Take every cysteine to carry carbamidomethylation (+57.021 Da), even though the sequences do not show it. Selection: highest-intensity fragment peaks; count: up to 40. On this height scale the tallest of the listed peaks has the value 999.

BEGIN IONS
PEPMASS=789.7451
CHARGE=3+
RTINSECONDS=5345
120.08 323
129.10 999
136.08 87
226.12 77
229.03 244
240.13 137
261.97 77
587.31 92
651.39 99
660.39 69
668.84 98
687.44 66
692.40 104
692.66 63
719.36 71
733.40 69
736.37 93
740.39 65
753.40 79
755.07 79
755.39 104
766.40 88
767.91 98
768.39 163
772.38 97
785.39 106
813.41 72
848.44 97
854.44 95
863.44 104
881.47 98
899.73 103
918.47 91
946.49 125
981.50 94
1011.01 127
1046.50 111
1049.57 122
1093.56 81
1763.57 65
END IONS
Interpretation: KAM[Oxidation]REENGLKYIEEAIEKLS [good, 90%]
PTMs: oxidation on M3
Monoisotopic mass: 2366.2152 Da
Share of listed intensity explained: 14%
Bond coverage: 6 of 19
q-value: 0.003
Protein's organism: Homo sapiens
Measured neutral mass: 2366.213 Da
Order not fixed by the main ion series: K1-K10, A15-I16, K18-S20
Assignments:
136.08 Y immonium
587.31 b_10 2+
660.39 y_6
668.84 b_11 2+
918.47 y_8
946.49 b_16 2+
1011.01 b_17 2+

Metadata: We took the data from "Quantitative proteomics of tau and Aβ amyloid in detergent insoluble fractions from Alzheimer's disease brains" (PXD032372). Biological source: Homo sapiens. Conditions of this sample: material: frontal cortex; clinical group: Alzheimer's disease. Digestion enzyme: Lys-N. Acquisition details: instrument Orbitrap Eclipse, fragmentation HCD.